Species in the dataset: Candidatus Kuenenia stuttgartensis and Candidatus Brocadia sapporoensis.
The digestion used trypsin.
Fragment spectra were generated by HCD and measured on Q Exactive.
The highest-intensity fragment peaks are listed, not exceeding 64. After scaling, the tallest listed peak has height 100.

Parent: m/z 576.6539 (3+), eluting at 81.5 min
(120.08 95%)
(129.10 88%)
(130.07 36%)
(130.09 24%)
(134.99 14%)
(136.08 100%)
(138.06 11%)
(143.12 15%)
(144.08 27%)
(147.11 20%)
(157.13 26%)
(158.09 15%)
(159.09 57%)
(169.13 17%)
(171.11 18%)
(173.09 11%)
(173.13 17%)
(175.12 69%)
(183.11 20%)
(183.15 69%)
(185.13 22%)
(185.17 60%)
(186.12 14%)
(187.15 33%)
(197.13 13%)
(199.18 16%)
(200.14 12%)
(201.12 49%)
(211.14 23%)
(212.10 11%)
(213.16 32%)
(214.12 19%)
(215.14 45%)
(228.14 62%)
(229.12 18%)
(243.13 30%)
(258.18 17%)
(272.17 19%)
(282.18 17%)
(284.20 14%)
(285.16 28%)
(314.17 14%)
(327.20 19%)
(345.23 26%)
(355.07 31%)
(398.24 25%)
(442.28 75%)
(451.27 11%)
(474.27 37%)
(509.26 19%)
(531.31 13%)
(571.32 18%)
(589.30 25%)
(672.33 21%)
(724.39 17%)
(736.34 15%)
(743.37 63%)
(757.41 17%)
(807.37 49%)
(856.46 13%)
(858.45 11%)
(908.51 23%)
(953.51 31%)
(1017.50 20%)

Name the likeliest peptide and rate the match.
INVALVTPIAM(+15.99)DEGLR
Confidence: confident, 99%
Runners-up: none close

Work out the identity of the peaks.
| m/z | ion |
|---|---|
| 158.09 | y1-NH3 |
| 175.12 | y1 |
| 200.14 | a2 |
| 228.14 | b2 |
| 282.18 | int PIA |
| 284.20 | int VAL |
| 285.16 | int NVA |
| 327.20 | b3 |
| 345.23 | y3 |
| 398.24 | b4 |
| 474.27 | y4 |
| 509.26 | y9++ |
| 589.30 | y5 |
| 672.33 | y6-CH4SO |
| 736.34 | y6 |
| 743.37 | y7-CH4SO |
| 807.37 | y7 |
| 856.46 | y8-CH4SO |
| 953.51 | y9-CH4SO |
| 1017.50 | y9 |

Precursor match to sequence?
The calculated m/z is 576.6502, so the error is +6.4 ppm.